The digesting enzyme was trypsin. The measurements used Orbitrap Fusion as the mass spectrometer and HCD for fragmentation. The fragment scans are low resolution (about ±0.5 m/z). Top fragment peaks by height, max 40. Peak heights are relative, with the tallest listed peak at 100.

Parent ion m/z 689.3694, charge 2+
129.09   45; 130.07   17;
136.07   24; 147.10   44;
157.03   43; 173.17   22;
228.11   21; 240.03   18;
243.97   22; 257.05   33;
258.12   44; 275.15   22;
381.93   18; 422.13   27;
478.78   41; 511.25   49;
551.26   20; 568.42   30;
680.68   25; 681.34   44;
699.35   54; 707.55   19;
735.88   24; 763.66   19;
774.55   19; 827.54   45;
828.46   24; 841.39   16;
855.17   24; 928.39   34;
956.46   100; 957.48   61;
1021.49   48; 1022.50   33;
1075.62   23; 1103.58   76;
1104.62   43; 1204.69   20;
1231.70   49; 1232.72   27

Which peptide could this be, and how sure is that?
1) RLQGLMQEFQK	99%

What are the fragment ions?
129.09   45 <a1>; 130.07   17 <?>;
136.07   24 <?>; 147.10   44 <y1>;
157.03   43 <?>; 173.17   22 <?>;
228.11   21 <?>; 240.03   18 <?>;
243.97   22 <?>; 257.05   33 <y2-H2O>;
258.12   44 <?>; 275.15   22 <y2>;
381.93   18 <?>; 422.13   27 <y3>;
478.78   41 <b8(2+)>; 511.25   49 <?>;
551.26   20 <y4>; 568.42   30 <b5>;
680.68   25 <prec-H2O(2+)>; 681.34   44 <?>;
699.35   54 <b6>; 707.55   19 <?>;
735.88   24 <?>; 763.66   19 <?>;
774.55   19 <?>; 827.54   45 <b7>;
828.46   24 <b7+i>; 841.39   16 <?>;
855.17   24 <?>; 928.39   34 <?>;
956.46   100 <b8>; 957.48   61 <b8+i>;
1021.49   48 <?>; 1022.50   33 <?>;
1075.62   23 <a9>; 1103.58   76 <b9>;
1104.62   43 <b9+i>; 1204.69   20 <y10-NH3>;
1231.70   49 <b10>; 1232.72   27 <b10+i>

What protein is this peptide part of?
A-kinase anchor protein 9 (Akap9, Q70FJ1), residues 3326 to 3336.

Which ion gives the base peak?
m/z 956.46 = b8; the first 8 residues (RLQGLMQE), charge 1+.

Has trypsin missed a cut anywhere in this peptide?
1: after R1.

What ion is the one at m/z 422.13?
m/z 422.13, ion y3, the last 3 residues (FQK), charge 1+.